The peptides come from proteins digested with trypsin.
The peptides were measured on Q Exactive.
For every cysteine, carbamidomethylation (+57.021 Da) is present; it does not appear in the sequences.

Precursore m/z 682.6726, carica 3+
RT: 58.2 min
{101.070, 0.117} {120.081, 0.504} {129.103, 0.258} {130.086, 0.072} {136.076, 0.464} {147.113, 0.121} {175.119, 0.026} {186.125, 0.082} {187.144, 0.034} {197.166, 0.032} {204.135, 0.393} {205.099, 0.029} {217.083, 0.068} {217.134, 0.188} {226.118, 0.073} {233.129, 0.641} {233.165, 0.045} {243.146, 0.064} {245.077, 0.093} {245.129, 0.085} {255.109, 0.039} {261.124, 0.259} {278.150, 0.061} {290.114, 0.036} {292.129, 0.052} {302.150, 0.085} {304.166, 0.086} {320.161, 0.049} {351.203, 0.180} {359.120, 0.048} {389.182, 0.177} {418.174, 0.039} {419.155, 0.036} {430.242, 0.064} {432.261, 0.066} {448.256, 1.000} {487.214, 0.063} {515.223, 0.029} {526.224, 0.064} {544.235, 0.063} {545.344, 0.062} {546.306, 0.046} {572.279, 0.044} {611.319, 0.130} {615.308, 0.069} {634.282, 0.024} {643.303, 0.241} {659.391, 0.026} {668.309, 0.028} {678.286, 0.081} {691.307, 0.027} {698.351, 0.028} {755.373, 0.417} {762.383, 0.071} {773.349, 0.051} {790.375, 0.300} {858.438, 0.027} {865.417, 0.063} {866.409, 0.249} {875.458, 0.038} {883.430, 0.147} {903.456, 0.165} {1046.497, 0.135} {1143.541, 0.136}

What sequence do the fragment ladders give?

At charge 3+, a precursor m/z of 682.6726 gives a neutral mass of 2044.996 Da.

y ions: C-terminus first, starting mass water plus a proton (19.018):
y1 147.113: +128.095 = K
y2 204.135: +57.022 = G
y3 351.203: +147.068 = F
y4 448.256: +97.053 = P
y5 611.319: +163.063 = Y
y6 698.351: +87.032 = S
y7 755.373: +57.022 = G
y8 883.430: +128.057 = Q
y9 1046.497: +163.067 = Y
y10 1143.541: +97.044 = P
The last y ion falls 902.46 short of MH+, which corresponds to residues left unassigned

The b series is read from the N-terminus and starts from a proton (1.007):
b2 245.077: +244.070 = a gap consistent with D + E, or M(+15.99) + P
b3 359.120: +114.043 = N
b4 487.214: +128.094 = K
b5 544.235: +57.021 = G
b6 643.303: +99.068 = V
b7 790.375: +147.072 = F
b8 903.456: +113.081 = L/I

Combined: [244.070 Da]NKGVFLPYQGSYPFGK. These steps give only the mass of each gap. I and L are not distinguished.

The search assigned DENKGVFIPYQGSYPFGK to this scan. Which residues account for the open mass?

244.070: DE, 244.070 by calculation
Peptide mass: 2044.989 Da (calculated).

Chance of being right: 0.99
Peak identities:
m/z 101.070: immonium Q
m/z 120.081: immonium F
m/z 129.103: y(1)-H2O+
m/z 130.086: y(1)-NH3+
m/z 136.076: immonium Y
m/z 147.113: y(1)+
m/z 186.125: y(2)-H2O+
m/z 204.135: y(2)+
m/z 205.099: FG internal
m/z 217.083: a(2)+
m/z 217.134: PF-CO internal
m/z 233.129: PY-CO internal
m/z 243.146: NK internal
m/z 245.077: b(2)+
m/z 245.129: PF internal
m/z 261.124: PY internal
m/z 292.129: YQ internal
m/z 302.150: PFG internal
m/z 304.166: GVF internal
m/z 351.203: y(3)+
m/z 359.120: b(3)+
m/z 389.182: PYQ internal
m/z 430.242: y(4)-H2O+
m/z 432.261: KGVF internal
m/z 448.256: y(4)+
m/z 487.214: b(4)+
m/z 526.224: b(5)-H2O+
m/z 544.235: b(5)+
m/z 572.279: y(10)++
m/z 611.319: y(5)+
m/z 615.308: a(6)+
m/z 643.303: b(6)+
m/z 698.351: y(6)+
m/z 755.373: y(7)+
m/z 762.383: a(7)+
m/z 773.349: b(7)-NH3+
m/z 790.375: b(7)+
m/z 865.417: y(8)-H2O+
m/z 866.409: y(8)-NH3+
m/z 875.458: a(8)+
m/z 883.430: y(8)+
m/z 903.456: b(8)+
m/z 1046.497: y(9)+
m/z 1143.541: y(10)+